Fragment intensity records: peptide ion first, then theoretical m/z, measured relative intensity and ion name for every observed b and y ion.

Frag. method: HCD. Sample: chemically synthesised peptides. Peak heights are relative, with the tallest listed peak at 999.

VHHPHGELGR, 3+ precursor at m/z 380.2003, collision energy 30
x=175.119 y=126 [y1]
x=232.140 y=49 [y2]
x=237.135 y=500 [b2]
x=334.677 y=529 [y6^2+]
x=345.224 y=241 [y3]
x=374.194 y=274 [b3]
x=383.204 y=274 [y7^2+]
x=451.733 y=139 [y8^2+]
x=474.267 y=32 [y4]
x=531.289 y=999 [y5]
x=668.347 y=423 [y6]
x=765.400 y=615 [y7]

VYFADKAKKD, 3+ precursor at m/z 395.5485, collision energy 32
x=134.045 y=64 [y1]
x=262.140 y=486 [y2]
x=263.139 y=166 [b2]
x=295.187 y=115 [y5^2+]
x=352.701 y=194 [y6^2+]
x=388.219 y=559 [y7^2+]
x=390.235 y=330 [y3]
x=461.272 y=390 [y4]
x=461.753 y=999 [y8^2+]
x=462.253 y=329 [b8^2+]
x=543.285 y=317 [y9^2+]
x=589.367 y=453 [y5]
x=704.394 y=571 [y6]
x=775.431 y=988 [y7]
x=922.499 y=265 [y8]
x=923.499 y=65 [b8]

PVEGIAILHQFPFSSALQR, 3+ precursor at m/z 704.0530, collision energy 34
x=175.119 y=162 [y1]
x=197.128 y=601 [b2]
x=303.178 y=38 [y2]
x=326.171 y=208 [b3]
x=383.193 y=185 [b4]
x=416.262 y=23 [y3]
x=453.246 y=107 [y8^2+]
x=465.774 y=116 [b9^2+]
x=487.299 y=37 [y4]
x=496.277 y=88 [b5]
x=526.780 y=21 [y9^2+]
x=529.803 y=252 [b10^2+]
x=567.314 y=119 [b6]
x=574.331 y=68 [y5]
x=603.338 y=53 [b11^2+]
x=659.339 y=229 [y11^2+]
x=661.363 y=149 [y6]
x=680.398 y=111 [b7]
x=715.881 y=83 [y12^2+]
x=772.423 y=67 [y13^2+]
x=807.941 y=125 [y14^2+]
x=808.431 y=230 [y7]
x=864.483 y=57 [y15^2+]
x=892.994 y=169 [y16^2+]
x=905.484 y=999 [y8]
x=930.541 y=60 [b9]
x=957.515 y=351 [y17^2+]
x=1007.049 y=140 [y18^2+]
x=1052.552 y=445 [y9]
x=1180.611 y=273 [y10]
x=1205.668 y=37 [b11]
x=1317.670 y=191 [y11]
x=1430.754 y=89 [y12]
x=1543.838 y=21 [y13]

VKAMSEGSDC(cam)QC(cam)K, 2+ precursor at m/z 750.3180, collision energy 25
x=228.171 y=450 [b2]
x=430.248 y=116 [b4]
x=595.233 y=174 [y4]
x=646.323 y=145 [b6]
x=700.784 y=185 [y12^2+]
x=854.313 y=165 [y7]
x=905.403 y=115 [b9]
x=1070.388 y=593 [y9]
x=1201.428 y=331 [y10]
x=1272.465 y=999 [y11]